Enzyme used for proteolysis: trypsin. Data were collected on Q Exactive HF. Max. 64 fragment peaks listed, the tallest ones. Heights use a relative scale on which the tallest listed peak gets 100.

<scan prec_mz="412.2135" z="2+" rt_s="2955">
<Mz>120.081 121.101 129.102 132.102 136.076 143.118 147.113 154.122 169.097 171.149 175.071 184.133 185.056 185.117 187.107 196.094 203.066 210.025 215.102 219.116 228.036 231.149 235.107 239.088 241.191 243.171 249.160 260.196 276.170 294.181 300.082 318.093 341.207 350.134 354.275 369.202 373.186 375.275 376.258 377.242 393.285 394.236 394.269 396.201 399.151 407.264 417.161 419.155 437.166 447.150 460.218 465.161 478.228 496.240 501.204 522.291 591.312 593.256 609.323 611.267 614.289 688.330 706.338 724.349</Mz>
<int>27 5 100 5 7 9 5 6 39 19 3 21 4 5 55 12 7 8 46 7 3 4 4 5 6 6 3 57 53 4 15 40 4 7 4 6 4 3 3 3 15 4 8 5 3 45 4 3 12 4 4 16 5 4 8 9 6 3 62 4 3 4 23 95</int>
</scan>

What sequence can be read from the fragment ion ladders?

The neutral mass of the precursor (m/z 412.2135, 2+) is 822.412 Da.

We read the y series from the C-terminus, starting from water plus a proton (19.018):
y1 132.102: +113.084 = L/I
y2 260.196: +128.094 = K
y3 407.264: +147.068 = F
y4 522.291: +115.027 = D
y5 609.323: +87.032 = S
y6 724.349: +115.026 = D
Remainder from the last y ion to MH+: 99.07 = V

b ladder from the N-terminus, baseline proton = 1.007:
b2 215.102: +214.095 = maybe D + V; order not shown
b4 417.161: +202.059 = maybe A + M, or D + S; order not shown
MH+ - H2O - last b ion: 388.25 = a gap, left open

The matched peptide reads VDSDFKL and has a calculated mass of 822.412 Da. These steps cannot tell L from I.

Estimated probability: 99%
Labelled peaks: {"120.08": "immonium F", "132.10": "y1", "175.07": "DS-CO internal", "185.06": "DS-H2O internal", "187.11": "a2", "203.07": "DS internal", "215.10": "b2", "243.17": "y2-NH3", "260.20": "y2", "276.17": "FK internal", "300.08": "DSD-H2O internal", "318.09": "DSD internal", "350.13": "SDF internal", "399.15": "b4-H2O", "407.26": "y3", "417.16": "b4", "465.16": "DSDF internal", "478.23": "SDFK internal", "522.29": "y4", "591.31": "y5-H2O", "609.32": "y5", "706.34": "y6-H2O", "724.35": "y6"}